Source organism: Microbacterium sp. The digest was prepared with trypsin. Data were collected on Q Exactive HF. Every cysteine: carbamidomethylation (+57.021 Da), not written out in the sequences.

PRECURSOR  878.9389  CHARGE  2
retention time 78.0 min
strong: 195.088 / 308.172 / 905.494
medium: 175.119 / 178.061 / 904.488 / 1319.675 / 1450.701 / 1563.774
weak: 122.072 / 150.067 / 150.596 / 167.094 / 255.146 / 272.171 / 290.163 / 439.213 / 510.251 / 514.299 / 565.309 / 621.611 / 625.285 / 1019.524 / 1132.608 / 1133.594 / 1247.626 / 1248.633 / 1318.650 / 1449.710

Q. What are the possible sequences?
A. GHLMADIDPLEYVQR
Probability correct: 0.99

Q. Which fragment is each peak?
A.
y1: 175.119
y4: 565.309
y7: 904.488
y8: 1019.524
y9: 1132.608
y10: 1247.626
y11: 1318.650
y12: 1449.710
b2: 195.088
b3: 308.172
b4: 439.213
b5: 510.251
b6: 625.285
b3-H2O: 290.163
a2: 167.094

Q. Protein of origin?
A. Multifunctional oxoglutarate decarboxylase/oxoglutarate dehydrogenase thiamine pyrophosphate-binding subunit/dihydrolipoyllysine-residue succinyltransferase subunit (kgd, A0A2T7WZG9, Microbacterium testaceum), residues 407 to 421 (not unique: other genes encoding it, 4).

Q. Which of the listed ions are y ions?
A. y1, y4, y7, y8, y9, y10, y11 and y12.